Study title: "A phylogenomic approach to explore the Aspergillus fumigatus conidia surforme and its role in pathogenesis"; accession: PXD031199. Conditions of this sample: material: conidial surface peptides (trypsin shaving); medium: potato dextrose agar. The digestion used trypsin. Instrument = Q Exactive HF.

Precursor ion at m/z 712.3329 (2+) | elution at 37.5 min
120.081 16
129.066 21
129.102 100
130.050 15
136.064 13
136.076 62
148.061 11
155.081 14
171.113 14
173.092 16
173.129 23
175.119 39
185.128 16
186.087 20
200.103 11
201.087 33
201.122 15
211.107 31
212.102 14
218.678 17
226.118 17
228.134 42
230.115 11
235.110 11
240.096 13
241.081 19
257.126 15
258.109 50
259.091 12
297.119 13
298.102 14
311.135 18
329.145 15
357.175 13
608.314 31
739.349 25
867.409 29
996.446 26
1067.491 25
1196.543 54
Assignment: VQEAEQMAQYAR, probability 0.99
Formula: C59H94N18O21S; Explained intensity: 43%; Cleavages seen: 7 of 11; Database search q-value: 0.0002; Residues the ladder does not order: V1-Q2, A8-A11
Peak identities: immonium Y 136.076, y1 175.119, b2-NH3 211.107, b2 228.134, int QEA-H2O 311.135, int QEA 329.145, b3 357.175, y5 608.314, y6 739.349, y7 867.409, y8 996.446, y9 1067.491, y10 1196.543